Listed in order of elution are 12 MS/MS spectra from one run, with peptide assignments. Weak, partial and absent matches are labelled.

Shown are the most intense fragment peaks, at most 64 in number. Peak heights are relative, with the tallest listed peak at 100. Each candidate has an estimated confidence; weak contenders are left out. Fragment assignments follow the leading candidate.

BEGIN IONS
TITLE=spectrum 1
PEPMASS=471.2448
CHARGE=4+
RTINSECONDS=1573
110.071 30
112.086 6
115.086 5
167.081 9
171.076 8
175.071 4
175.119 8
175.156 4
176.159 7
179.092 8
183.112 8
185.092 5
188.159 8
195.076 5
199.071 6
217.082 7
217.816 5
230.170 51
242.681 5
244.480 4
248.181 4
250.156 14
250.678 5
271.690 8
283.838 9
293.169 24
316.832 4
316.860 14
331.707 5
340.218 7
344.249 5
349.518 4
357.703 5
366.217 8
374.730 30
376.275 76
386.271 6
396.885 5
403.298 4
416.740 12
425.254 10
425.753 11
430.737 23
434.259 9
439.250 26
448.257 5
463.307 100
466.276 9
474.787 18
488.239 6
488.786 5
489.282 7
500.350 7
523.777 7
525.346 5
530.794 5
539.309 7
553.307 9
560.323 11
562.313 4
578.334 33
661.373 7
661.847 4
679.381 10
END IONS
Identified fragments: 376.275 y1, 463.307 y2, 578.334 y3, 679.381 y4, 386.271 b1, 271.690 b2 2+, 340.218 b3 2+, 488.239 b5 2+, 560.323 y3-H2O, 661.373 y4-H2O, 525.346 b2-NH3, 331.707 b3-NH3 2+, 374.730 b4-H3PO4 2+, 439.250 b5-H3PO4 2+, 488.786 b6-H3PO4 2+, 553.307 b7-H3PO4 2+, 199.071 TD-H2O internal, 217.082 TD internal, 110.071 imm(H), 112.086 imm(R-NH3), 230.170 tag ion
Possible identities:
1. [+229.1629]-RRHS[+79.9663]EVETDSK[+229.1629] (very high)
Theoretical neutral mass: 1880.9511 Da

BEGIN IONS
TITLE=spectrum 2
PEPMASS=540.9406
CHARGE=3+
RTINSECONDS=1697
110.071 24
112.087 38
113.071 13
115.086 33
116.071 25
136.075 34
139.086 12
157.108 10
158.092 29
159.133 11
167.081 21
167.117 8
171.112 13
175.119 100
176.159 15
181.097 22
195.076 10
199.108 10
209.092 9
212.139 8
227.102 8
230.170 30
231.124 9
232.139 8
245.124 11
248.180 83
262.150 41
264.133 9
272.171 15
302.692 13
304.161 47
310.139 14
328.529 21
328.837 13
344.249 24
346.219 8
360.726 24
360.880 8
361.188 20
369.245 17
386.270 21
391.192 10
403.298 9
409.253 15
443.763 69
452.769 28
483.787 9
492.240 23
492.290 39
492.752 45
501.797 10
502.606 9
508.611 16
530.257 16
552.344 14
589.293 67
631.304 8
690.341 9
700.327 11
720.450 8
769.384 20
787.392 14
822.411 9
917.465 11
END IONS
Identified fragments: 175.119 y1, 304.161 y2, 530.257 y4, 631.304 y5, 386.270 b1, 157.108 y1-H2O, 158.092 y1-NH3, 552.344 b3-H3PO4, 112.087 imm(R-NH3), 230.170 tag ion
Possible identities:
1. [+229.1629]-RPS[+79.9663]PSRTPEER (moderate)
2. [+229.1629]-RPSPS[+79.9663]RTPEER (very low)
The peaks do not settle the modification site.

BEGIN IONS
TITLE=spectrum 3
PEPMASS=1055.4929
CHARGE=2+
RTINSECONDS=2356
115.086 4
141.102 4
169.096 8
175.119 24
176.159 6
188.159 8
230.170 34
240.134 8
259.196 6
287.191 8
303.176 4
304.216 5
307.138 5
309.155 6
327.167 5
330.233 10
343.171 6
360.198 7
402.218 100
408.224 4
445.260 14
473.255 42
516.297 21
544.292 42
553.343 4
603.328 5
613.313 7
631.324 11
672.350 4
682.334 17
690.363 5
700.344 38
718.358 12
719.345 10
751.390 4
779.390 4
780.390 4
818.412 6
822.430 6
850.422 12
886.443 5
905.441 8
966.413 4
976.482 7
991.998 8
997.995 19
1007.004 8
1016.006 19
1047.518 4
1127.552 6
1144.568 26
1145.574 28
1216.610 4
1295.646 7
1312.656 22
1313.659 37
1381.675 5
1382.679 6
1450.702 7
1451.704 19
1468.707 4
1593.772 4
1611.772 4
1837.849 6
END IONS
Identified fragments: 175.119 y1, 303.176 y3, 360.198 y4, 719.345 y8, 818.412 y9, 905.441 y10, 976.482 y11, 1047.518 y12, 1144.568 y13, 1312.656 y15, 287.191 b1, 402.218 b2, 473.255 b3, 544.292 b4, 631.324 b5, 966.413 b8, 343.171 y4-NH3, 1127.552 y13-NH3, 1381.675 y16-H3PO4, 1468.707 y17-H3PO4, 613.313 b5-H2O, 700.344 b6-H3PO4, 259.196 a1, 445.260 a3, 516.297 a4, 603.328 a5, 141.102 PA-CO internal, 169.096 PA internal, 240.134 APA internal, 327.167 PAAS internal, 408.224 PAPAA internal, 230.170 tag ion, 1145.574 y13 isotope, 1382.679 y16-H3PO4 isotope
Possible identities:
1. [+229.1629]-GDAASS[+79.9663]PAPAASVGSSQGGAR (very high)
Theoretical neutral mass: 2108.9691 Da

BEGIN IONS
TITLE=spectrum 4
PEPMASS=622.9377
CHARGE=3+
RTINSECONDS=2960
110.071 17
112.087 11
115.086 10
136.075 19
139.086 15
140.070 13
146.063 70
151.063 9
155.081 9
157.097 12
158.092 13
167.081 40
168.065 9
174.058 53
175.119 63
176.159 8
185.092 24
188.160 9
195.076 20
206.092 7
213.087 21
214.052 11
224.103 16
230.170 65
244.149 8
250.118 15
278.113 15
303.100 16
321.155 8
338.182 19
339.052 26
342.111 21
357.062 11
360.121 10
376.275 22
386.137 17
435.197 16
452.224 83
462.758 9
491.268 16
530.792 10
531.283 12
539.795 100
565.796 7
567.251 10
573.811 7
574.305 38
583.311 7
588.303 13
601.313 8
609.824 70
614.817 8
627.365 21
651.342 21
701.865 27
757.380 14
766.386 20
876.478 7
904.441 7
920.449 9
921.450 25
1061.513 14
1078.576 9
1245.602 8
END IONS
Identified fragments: 175.119 y1, 338.182 y2, 452.224 y3, 567.251 y4, 462.758 y5 2+, 491.268 y6 2+, 1078.576 y7, 539.795 y7 2+, 174.058 b1, 303.100 b2, 158.092 y1-NH3, 321.155 y2-NH3, 435.197 y3-NH3, 530.792 y7-H2O 2+, 531.283 y7-NH3 2+, 574.305 y8-H3PO4 2+, 609.824 y9-H3PO4 2+, 386.137 b3-H2O, 146.063 a1, 155.081 PG internal, 250.118 NY-CO internal, 278.113 NY internal, 627.365 PGK[+229.1629]D internal, 112.087 imm(R-NH3), 136.075 imm(Y), 230.170 tag ion
Possible identities:
1. [+42.0106]-METM[+15.9949]AS[+79.9663]PGK[+229.1629]DNYR (very high)
Theoretical neutral mass: 1865.7892 Da

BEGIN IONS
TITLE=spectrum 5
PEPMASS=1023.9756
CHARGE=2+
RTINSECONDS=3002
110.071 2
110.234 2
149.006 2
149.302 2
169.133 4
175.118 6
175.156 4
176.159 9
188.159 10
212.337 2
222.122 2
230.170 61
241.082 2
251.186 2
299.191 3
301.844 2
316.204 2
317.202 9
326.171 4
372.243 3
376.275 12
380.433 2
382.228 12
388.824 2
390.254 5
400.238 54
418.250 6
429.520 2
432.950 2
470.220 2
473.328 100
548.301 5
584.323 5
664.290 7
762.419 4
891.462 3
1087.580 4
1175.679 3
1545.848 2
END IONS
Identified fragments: 376.275 y1, 473.328 y2, 762.419 y5, 891.462 y6, 1087.580 y8, 317.202 b1, 418.250 b2, 400.238 b2-H2O, 584.323 b4-H3PO4, 664.290 b4-H2O, 390.254 a2, 326.171 PVE internal, 230.170 tag ion
Possible identities:
1. [+229.1629]-STPS[+79.9663]PT[+79.9663]PVESSDPK[+229.1629] (moderate)
2. [+229.1629]-ST[+79.9663]PSPT[+79.9663]PVESSDPK[+229.1629] (very low)
The peaks do not settle the modification site.

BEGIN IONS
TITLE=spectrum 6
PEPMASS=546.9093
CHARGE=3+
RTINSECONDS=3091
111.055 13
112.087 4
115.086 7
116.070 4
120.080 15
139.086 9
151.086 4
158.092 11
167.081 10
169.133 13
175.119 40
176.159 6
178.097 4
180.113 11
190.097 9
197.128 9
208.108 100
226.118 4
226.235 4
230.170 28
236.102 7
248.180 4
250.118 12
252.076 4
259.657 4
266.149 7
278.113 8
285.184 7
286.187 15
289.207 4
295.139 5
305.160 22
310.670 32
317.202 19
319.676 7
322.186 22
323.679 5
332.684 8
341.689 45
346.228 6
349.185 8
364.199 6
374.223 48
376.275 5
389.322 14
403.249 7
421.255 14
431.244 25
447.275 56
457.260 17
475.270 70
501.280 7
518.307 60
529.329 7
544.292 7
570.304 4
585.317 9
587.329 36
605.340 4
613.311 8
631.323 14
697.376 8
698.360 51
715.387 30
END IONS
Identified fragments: 175.119 y1, 322.186 y2, 421.255 y3, 518.307 y4, 259.657 y4 2+, 317.202 b1, 374.223 b2, 475.270 b3, 158.092 y1-NH3, 305.160 y2-NH3, 501.280 y4-NH3, 587.329 y5-H3PO4, 715.387 y6-H3PO4, 457.260 b3-H2O, 544.292 b4-H2O, 631.323 b5-H3PO4, 289.207 a1, 346.228 a2, 447.275 a3, 169.133 PV-CO internal, 197.128 PV internal, 226.118 PQ internal, 112.087 imm(R-NH3), 120.080 imm(F), 230.170 tag ion
Possible identities:
1. [+229.1629]-SGTSS[+79.9663]PQS[+79.9663]PVFR (moderate)
2. [+229.1629]-SGTS[+79.9663]SPQS[+79.9663]PVFR (very low)
The peaks do not settle the modification site.

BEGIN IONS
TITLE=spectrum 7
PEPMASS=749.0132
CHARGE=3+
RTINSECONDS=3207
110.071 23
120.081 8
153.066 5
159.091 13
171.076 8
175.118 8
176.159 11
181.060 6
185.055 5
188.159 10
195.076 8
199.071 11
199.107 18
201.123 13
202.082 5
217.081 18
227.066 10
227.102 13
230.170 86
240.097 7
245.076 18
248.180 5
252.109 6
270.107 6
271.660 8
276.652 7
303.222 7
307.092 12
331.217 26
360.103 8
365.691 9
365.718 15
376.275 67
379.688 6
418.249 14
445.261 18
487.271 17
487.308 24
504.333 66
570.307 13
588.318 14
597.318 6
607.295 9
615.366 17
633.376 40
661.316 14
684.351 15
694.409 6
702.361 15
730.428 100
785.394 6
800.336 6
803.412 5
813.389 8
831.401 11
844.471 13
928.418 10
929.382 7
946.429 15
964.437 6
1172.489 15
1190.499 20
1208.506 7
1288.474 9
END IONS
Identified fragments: 376.275 y1, 504.333 y2, 633.376 y3, 730.428 y4, 365.718 y4 2+, 844.471 y5, 331.217 b1, 418.249 b2, 800.336 b5, 929.382 b6, 1288.474 b9, 487.308 y2-NH3, 615.366 y3-H2O, 487.271 b3-H3PO4, 588.318 b4-H3PO4, 702.361 b5-H3PO4, 831.401 b6-H3PO4, 946.429 b7-H3PO4, 1190.499 b9-H3PO4, 303.222 a1, 199.107 PE-CO internal, 217.081 ED-CO internal, 227.066 ED-H2O internal, 227.102 PE internal, 245.076 ED internal, 360.103 DED internal, 230.170 tag ion
Possible identities:
1. [+229.1629]-TSS[+79.9663]TNEDEDLNPEQK[+229.1629] (moderate)
2. [+229.1629]-TSST[+79.9663]NEDEDLNPEQK[+229.1629] (very low)
The peaks do not settle the modification site.

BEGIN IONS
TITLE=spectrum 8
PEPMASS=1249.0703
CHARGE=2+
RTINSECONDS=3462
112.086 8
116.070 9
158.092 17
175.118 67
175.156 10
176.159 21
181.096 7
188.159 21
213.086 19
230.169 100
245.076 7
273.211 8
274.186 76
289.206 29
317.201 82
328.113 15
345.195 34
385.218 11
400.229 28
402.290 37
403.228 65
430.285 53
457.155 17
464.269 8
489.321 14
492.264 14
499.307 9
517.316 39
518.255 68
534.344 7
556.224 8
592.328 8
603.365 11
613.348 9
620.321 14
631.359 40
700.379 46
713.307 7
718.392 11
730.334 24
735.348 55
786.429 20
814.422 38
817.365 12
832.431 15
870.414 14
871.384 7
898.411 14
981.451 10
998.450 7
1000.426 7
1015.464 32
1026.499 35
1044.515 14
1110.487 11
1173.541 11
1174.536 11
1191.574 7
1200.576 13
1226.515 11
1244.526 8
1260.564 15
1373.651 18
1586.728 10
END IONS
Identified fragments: 175.118 y1, 274.186 y2, 403.228 y3, 518.255 y4, 730.334 y6, 817.365 y7, 1015.464 y9, 1173.541 y11, 317.201 b1, 430.285 b2, 517.316 b3, 631.359 b4, 718.392 b5, 832.431 b6, 1044.515 b8, 158.092 y1-NH3, 385.218 y3-H2O, 713.307 y6-NH3, 499.307 b3-H2O, 613.348 b4-H2O, 700.379 b5-H2O, 814.422 b6-H2O, 1026.499 b8-H2O, 289.206 a1, 402.290 a2, 489.321 a3, 603.365 a4, 213.086 PD internal, 245.076 DE internal, 328.113 PDD internal, 457.155 PDDE internal, 556.224 PDDEV internal, 112.086 imm(R-NH3), 230.169 tag ion, 1174.536 y11 isotope
Possible identities:
1. [+229.1629]-SLSNSNPDIS[+79.9663]GTPTSPDDEVR (moderate)
2. [+229.1629]-SLSNS[+79.9663]NPDISGTPTSPDDEVR (very low)
3. [+229.1629]-SLSNSNPDISGT[+79.9663]PTSPDDEVR (very low)
The peaks do not settle the modification site.

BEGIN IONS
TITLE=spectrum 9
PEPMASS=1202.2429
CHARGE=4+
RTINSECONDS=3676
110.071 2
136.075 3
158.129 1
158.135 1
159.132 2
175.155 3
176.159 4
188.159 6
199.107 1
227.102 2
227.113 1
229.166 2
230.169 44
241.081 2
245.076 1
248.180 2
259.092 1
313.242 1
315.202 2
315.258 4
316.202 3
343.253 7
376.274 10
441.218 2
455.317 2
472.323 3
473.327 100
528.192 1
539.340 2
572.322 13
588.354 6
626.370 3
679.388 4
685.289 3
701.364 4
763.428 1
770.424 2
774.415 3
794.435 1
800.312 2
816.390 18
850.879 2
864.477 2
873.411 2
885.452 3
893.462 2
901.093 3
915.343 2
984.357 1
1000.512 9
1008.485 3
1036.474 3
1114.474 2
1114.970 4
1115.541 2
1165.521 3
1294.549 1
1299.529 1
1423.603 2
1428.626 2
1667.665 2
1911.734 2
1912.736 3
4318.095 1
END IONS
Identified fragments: 376.274 y1, 473.327 y2, 588.354 y3, 774.415 y5, 1000.512 y7, 679.388 y8 2+, 794.435 y10 2+, 343.253 b1, 572.322 b4, 701.364 b5, 816.390 b6, 873.411 b7, 1036.474 b8, 1165.521 b9, 1294.549 b10, 1423.603 b11, 1667.665 b13, 455.317 y2-H2O, 885.452 y6-H2O, 893.462 y12-H3PO4 2+, 1008.485 y14-H3PO4 2+, 315.258 a1, 199.107 PE-CO internal, 227.102 PE internal, 241.081 EE-H2O internal, 245.076 DE internal, 259.092 EE internal, 528.192 PEADD internal, 136.075 imm(Y), 230.169 tag ion
Possible identities:
1. [+229.1629]-LGGDEDGYEEEEDENS[+79.9663]RQSEDDDS[+79.9663]ETEK[+229.1629]PEADDPK[+229.1629] (low)
2. [+229.1629]-LGGDEDGYEEEEDENSRQS[+79.9663]EDDDS[+79.9663]ETEK[+229.1629]PEADDPK[+229.1629] (low)
The peaks do not settle the modification site.

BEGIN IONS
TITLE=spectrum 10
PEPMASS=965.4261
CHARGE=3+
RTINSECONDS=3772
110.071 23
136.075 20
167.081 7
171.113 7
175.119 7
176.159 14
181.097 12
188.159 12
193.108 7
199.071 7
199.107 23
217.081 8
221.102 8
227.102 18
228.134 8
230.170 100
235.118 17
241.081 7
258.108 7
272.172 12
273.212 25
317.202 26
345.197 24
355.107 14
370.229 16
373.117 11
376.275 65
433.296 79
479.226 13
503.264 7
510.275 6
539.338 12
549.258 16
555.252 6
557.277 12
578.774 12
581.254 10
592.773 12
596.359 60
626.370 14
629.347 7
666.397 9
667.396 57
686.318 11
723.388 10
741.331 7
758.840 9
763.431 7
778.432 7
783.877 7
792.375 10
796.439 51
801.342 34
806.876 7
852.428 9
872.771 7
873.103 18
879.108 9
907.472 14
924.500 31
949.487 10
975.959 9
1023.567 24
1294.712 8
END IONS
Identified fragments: 376.275 y1, 433.296 y2, 596.359 y3, 667.396 y4, 796.439 y5, 924.500 y6, 1023.567 y7, 1294.712 y10, 345.197 b1, 778.432 y5-H2O, 907.472 y6-NH3, 557.277 b3-CH4SO, 686.318 b4-CH4SO, 801.342 b5-CH4SO, 581.254 b8-H3PO4 2+, 317.202 a1, 228.134 VQ internal, 258.108 QE internal, 136.075 imm(Y), 230.170 tag ion
Possible identities:
1. [+229.1629]-DM[+15.9949]EEDRAS[+79.9663]SSS[+79.9663]GTIVQEAYGK[+229.1629] (very low)
2. [+229.1629]-DM[+15.9949]EEDRAS[+79.9663]S[+79.9663]SSGTIVQEAYGK[+229.1629] (very low)
3. [+229.1629]-DM[+15.9949]EEDRAS[+79.9663]SS[+79.9663]SGTIVQEAYGK[+229.1629] (very low)
The peaks do not settle the modification site.

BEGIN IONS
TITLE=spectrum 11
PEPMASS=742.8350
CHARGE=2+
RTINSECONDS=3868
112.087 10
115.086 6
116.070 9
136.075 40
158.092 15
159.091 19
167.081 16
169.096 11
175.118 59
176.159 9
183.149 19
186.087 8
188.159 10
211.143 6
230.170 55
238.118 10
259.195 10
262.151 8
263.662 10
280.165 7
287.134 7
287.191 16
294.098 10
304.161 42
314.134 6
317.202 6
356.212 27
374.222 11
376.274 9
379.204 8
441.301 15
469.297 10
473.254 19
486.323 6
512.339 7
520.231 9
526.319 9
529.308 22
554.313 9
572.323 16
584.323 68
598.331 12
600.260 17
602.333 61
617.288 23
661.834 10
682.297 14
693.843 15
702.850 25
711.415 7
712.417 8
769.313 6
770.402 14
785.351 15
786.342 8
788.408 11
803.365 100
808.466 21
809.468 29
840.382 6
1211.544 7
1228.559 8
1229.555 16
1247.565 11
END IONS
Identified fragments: 175.118 y1, 304.161 y2, 520.231 y4, 617.288 y5, 803.365 y6, 287.191 b1, 682.297 b4, 158.092 y1-NH3, 287.134 y2-NH3, 600.260 y5-NH3, 785.351 y6-H2O, 786.342 y6-NH3, 356.212 b2-H3PO4, 469.297 b3-H3PO4, 584.323 b4-H3PO4, 770.402 b5-H3PO4, 259.195 a1, 693.843 prec-H3PO4 2+, 314.134 PSE internal, 112.087 imm(R-NH3), 159.091 imm(W), 230.170 tag ion
Possible identities:
1. [+229.1629]-GS[+79.9663]LDWPSEER (very high)
Theoretical neutral mass: 1483.6547 Da

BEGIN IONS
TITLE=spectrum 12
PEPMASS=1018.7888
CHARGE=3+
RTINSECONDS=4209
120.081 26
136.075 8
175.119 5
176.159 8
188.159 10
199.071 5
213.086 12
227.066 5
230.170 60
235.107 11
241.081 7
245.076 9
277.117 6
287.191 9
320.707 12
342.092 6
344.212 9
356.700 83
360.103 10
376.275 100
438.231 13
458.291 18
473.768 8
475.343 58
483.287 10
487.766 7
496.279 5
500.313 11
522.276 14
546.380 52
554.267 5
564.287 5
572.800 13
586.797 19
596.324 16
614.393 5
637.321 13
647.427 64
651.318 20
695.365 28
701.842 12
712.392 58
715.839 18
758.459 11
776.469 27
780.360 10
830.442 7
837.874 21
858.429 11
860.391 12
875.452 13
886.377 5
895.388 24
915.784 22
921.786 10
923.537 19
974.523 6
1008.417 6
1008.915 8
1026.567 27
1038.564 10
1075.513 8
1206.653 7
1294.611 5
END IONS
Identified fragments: 376.275 y1, 475.343 y2, 546.380 y3, 647.427 y4, 776.469 y5, 923.537 y6, 1038.564 y7, 344.212 b1, 500.313 b2, 712.392 b4, 356.700 b4 2+, 875.452 b5, 438.231 b5 2+, 974.523 b6, 487.766 b6 2+, 758.459 y5-H2O, 483.287 b2-NH3, 695.365 b4-NH3, 858.429 b5-NH3, 522.276 b7-H3PO4 2+, 586.797 b8-H3PO4 2+, 651.318 b9-H3PO4 2+, 715.839 b10-H3PO4 2+, 780.360 b11-H3PO4 2+, 837.874 b12-H3PO4 2+, 895.388 b13-H3PO4 2+, 213.086 PD internal, 227.066 ED-H2O internal, 245.076 ED internal, 277.117 FE internal, 342.092 EDD-H2O internal, 360.103 EDD internal, 120.081 imm(F), 136.075 imm(Y), 230.170 tag ion
Possible identities:
1. [+229.1629]-NRPDYVS[+79.9663]EEEEDDEDFETAVK[+229.1629] (very high)
Theoretical neutral mass: 3053.3432 Da

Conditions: Taxonomy: Homo sapiens. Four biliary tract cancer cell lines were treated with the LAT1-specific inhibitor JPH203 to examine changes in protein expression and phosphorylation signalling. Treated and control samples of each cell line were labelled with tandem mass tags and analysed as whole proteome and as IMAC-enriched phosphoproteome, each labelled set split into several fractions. Sample details: strain: KKU-100; material: biliary tract cancer cells; extract: IMAC phosphopeptide enrichment. The peptides come from proteins digested with trypsin. The experiment used Q Exactive as its mass spectrometer.